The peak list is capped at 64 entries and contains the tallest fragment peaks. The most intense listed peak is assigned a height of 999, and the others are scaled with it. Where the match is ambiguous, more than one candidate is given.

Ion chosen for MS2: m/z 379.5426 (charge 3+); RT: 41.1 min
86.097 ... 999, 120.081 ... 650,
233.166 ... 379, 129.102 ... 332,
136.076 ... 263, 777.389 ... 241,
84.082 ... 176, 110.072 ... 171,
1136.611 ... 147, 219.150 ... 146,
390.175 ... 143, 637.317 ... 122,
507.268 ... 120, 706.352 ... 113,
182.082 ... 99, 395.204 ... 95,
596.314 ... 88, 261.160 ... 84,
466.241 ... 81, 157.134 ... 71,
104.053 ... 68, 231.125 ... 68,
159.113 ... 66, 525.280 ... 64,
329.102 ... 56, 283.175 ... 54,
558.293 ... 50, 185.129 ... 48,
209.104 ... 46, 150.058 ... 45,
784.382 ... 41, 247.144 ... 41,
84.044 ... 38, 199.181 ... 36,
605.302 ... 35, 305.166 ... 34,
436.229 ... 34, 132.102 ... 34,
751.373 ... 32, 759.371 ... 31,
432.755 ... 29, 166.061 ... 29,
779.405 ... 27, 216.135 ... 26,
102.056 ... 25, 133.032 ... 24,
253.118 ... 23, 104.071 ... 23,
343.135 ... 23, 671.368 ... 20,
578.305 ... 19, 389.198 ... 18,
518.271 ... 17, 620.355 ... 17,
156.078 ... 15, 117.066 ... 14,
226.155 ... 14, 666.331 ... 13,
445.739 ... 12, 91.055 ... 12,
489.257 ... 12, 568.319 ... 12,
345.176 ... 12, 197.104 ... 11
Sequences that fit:
- VFIATSKHAY	0.99
PTMs: none
Calculated monoisotopic mass: 1135.6026 Da
Intensity explained: 68%
Bonds covered: 8 of 9
Source protein: Dermatan-sulfate epimerase (DSE, Q9UL01)
Position in protein: 685-694
Organism: Homo sapiens
Peak labels:
86.097 ... 999 <imm L/I>, 120.081 ... 650 <imm F>,
233.166 ... 379 <int FI-CO>, 129.102 ... 332 <n/a>,
136.076 ... 263 <imm Y>, 777.389 ... 241 <y(7)+>,
84.082 ... 176 <imm K-NH3>, 110.072 ... 171 <imm H>,
1136.611 ... 147 <p+>, 219.150 ... 146 <a(2)+>,
390.175 ... 143 <y(3)+>, 637.317 ... 122 <n/a>,
507.268 ... 120 <n/a>, 706.352 ... 113 <y(6)+>,
182.082 ... 99 <y(1)+>, 395.204 ... 95 <n/a>,
596.314 ... 88 <n/a>, 261.160 ... 84 <int FI>,
466.241 ... 81 <n/a>, 157.134 ... 71 <int IA-CO>,
104.053 ... 68 <n/a>, 231.125 ... 68 <n/a>,
159.113 ... 66 <n/a>, 525.280 ... 64 <n/a>,
329.102 ... 56 <n/a>, 283.175 ... 54 <n/a>,
558.293 ... 50 <n/a>, 185.129 ... 48 <int IA>,
209.104 ... 46 <int HA>, 150.058 ... 45 <n/a>,
784.382 ... 41 <n/a>, 247.144 ... 41 <b(2)+>,
84.044 ... 38 <n/a>, 199.181 ... 36 <n/a>,
605.302 ... 35 <y(5)+>, 305.166 ... 34 <n/a>,
436.229 ... 34 <n/a>, 132.102 ... 34 <n/a>,
751.373 ... 32 <n/a>, 759.371 ... 31 <y(7)-H2O+>,
432.755 ... 29 <n/a>, 166.061 ... 29 <n/a>,
779.405 ... 27 <n/a>, 216.135 ... 26 <int SK>,
102.056 ... 25 <n/a>, 133.032 ... 24 <n/a>,
253.118 ... 23 <y(2)+>, 104.071 ... 23 <n/a>,
343.135 ... 23 <n/a>, 671.368 ... 20 <n/a>,
578.305 ... 19 <n/a>, 389.198 ... 18 <y(7)++>,
518.271 ... 17 <y(4)+>, 620.355 ... 17 <n/a>,
156.078 ... 15 <n/a>, 117.066 ... 14 <n/a>,
226.155 ... 14 <n/a>, 666.331 ... 13 <n/a>,
445.739 ... 12 <y(8)++>, 91.055 ... 12 <n/a>,
489.257 ... 12 <n/a>, 568.319 ... 12 <n/a>,
345.176 ... 12 <n/a>, 197.104 ... 11 <n/a>

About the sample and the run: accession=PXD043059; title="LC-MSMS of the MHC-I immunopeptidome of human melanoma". Derived from Homo sapiens. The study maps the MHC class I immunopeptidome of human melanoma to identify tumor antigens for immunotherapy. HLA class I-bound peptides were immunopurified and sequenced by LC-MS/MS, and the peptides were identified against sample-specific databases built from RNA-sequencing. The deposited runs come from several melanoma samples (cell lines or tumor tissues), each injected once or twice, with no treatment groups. Conditions of this sample: extract: MHC class I immunoprecipitated peptides. Protease treatment was omitted before the peptides were measured. The instrument used was orbitrap.